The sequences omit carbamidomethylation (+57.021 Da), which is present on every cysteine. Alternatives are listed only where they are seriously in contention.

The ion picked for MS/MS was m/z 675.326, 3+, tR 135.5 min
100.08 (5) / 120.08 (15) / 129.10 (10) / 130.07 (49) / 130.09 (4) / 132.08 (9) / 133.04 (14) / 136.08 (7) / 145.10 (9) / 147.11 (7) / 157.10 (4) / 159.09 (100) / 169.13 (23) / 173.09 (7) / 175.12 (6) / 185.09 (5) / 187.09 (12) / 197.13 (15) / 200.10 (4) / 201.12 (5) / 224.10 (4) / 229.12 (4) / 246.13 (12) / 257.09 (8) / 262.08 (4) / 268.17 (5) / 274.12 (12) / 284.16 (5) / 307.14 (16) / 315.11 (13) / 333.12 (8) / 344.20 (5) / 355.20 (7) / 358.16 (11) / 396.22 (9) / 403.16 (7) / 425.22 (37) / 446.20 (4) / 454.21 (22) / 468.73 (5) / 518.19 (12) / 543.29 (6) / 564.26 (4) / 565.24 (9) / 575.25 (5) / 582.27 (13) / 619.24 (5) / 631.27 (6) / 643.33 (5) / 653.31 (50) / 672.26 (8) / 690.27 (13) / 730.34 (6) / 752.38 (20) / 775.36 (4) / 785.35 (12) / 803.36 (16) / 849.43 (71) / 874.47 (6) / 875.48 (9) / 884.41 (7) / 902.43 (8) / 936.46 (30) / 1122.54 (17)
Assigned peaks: imm(F) = 120.08, y1-H2O = 129.10, y1-NH3 = 130.09, imm(C(cam)) = 133.04, a2 = 145.10, y1 = 147.11, internal-SP-CO = 157.10, imm(W) = 159.09, internal-PV-CO = 169.13, b2 = 173.09, internal-SP = 185.09, internal-PV = 197.13, internal-AQ = 200.10, internal-DL-CO = 201.12, internal-DL = 229.12, internal-CL-CO = 246.13, internal-TC = 262.08, internal-PVA = 268.17, internal-CL = 274.12, internal-SPV = 284.16, y2 = 307.14, b3-H2O = 315.11, b3 = 333.12, internal-SPVA = 355.20, internal-LED = 358.16, internal-PVAQ = 396.22, internal-CLE = 403.16, y7++ = 425.22, b4 = 446.20, y3 = 454.21, y8++ = 468.73, internal-CLED = 518.19, internal-PVAQF = 543.29, y4-H2O = 564.26, y4-NH3 = 565.24, b5 = 575.25, y4 = 582.27, y5 = 653.31, b6-H2O = 672.26, b6 = 690.27, y6 = 752.38, a7 = 775.36, b7-H2O = 785.35, b7 = 803.36, y7 = 849.43, b8-H2O = 884.41, b8 = 902.43, y8 = 936.46, y9 = 1122.54
Sequence: ATCLEDLVWSPVAQFCK [99%]
Modified residues: only the fixed ones | Molecular formula: C90H138N22O27S2 | Explained intensity: 84% | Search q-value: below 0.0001 | Taxon: Mus musculus | Measured neutral mass: 2022.956 Da | Stretches of unproven order: A1-T2

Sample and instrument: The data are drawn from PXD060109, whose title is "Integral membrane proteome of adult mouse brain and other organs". Species of origin: Mus musculus. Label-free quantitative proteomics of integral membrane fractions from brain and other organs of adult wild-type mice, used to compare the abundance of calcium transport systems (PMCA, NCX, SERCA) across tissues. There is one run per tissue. Conditions of this sample: genotype: wild type; material: spleen; extract: integral membrane fraction (carbonate-extracted); time: adult. The digest was prepared with trypsin.